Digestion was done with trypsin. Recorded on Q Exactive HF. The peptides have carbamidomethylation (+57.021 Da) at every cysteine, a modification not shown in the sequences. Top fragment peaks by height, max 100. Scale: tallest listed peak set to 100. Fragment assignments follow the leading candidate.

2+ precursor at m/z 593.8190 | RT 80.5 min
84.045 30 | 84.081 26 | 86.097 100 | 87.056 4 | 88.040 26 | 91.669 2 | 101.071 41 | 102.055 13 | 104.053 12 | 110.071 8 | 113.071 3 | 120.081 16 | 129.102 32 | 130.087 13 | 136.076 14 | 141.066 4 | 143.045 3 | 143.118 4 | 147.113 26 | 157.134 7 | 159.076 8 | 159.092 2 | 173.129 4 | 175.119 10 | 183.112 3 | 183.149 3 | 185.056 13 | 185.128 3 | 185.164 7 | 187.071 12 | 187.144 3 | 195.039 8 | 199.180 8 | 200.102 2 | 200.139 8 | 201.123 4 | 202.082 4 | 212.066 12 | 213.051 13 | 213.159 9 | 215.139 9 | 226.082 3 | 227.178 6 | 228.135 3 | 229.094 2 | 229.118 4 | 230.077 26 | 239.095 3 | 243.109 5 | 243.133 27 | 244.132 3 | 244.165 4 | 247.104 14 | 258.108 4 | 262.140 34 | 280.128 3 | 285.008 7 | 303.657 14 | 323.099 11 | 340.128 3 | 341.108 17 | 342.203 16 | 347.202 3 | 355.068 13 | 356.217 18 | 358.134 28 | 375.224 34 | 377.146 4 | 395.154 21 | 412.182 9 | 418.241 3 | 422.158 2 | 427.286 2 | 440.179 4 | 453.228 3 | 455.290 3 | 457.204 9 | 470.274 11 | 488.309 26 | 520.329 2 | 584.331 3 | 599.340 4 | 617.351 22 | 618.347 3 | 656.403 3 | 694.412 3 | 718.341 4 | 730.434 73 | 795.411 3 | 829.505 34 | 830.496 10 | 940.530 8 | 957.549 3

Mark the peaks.
y1: 147.113
y2: 262.140
y3: 375.224
y4: 488.309
y5: 617.351
y6: 730.434
y7: 829.505
b2: 230.077
b3: 358.134
b4: 457.204
y1-H2O: 129.102
y1-NH3: 130.087
y2-H2O: 244.132
y5-H2O: 599.340
y8-NH3: 940.530
y8-H2O^2: 470.274
b2-H2O: 212.066
b2-NH3: 213.051
b3-H2O: 340.128
b3-NH3: 341.108
b4-NH3: 440.179
a1: 88.040
a2: 202.082
int. VL-CO: 185.164
int. IL-CO: 199.180
int. QV-CO: 200.139
int. LD-CO: 201.123
int. VL: 213.159
int. LE-CO: 215.139
int. IL: 227.178
int. QV: 228.135
int. LD: 229.118
int. NQ: 243.109
int. LE: 243.133
int. VLE: 342.203
int. LEI: 356.217
int. VLEI: 455.290
imm E-H2O: 84.045
imm K-NH3: 84.081
imm L/I: 86.097
imm N: 87.056
imm Q: 101.071
imm E: 102.055

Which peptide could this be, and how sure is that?
DNQVLEILDK
Chance of being right: 0.99
Could also be: none found